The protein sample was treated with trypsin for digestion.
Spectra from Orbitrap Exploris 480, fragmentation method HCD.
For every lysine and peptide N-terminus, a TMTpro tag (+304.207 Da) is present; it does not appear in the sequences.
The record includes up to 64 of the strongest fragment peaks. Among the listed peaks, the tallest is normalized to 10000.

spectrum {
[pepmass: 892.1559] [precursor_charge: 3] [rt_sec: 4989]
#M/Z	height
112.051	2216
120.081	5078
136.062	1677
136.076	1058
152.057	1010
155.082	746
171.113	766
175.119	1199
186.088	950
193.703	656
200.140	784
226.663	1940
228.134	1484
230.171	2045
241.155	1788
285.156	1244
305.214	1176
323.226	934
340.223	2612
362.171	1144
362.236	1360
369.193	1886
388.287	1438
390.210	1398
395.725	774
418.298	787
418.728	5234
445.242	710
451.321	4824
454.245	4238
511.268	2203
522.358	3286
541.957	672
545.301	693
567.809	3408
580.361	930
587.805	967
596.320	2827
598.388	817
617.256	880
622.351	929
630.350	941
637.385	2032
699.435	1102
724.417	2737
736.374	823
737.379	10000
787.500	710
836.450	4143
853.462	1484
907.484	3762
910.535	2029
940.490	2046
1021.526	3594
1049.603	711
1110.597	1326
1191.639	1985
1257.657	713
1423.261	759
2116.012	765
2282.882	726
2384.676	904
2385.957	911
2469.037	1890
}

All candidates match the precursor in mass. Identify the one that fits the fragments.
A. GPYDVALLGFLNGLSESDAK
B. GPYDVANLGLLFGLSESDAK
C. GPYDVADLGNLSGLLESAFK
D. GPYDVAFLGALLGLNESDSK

Answer: B

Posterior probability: 99%
Assignments: imm(F) at 120.081, imm(Y) at 136.076, int. VA at 171.113, int. AN at 186.088, int. NL-CO at 200.140, int. NL at 228.134, int. VAN at 285.156, intact tag at 305.214, b1 at 362.236, y1 at 451.321, y2 at 522.358, b3 at 622.351, y3 at 637.385, y4 at 724.417, b4 at 737.379, b5 at 836.450, y5 at 853.462, b6 at 907.484, y6 at 940.490, b7 at 1021.526, y8 at 1110.597, b9 at 1191.639, y9 at 1257.657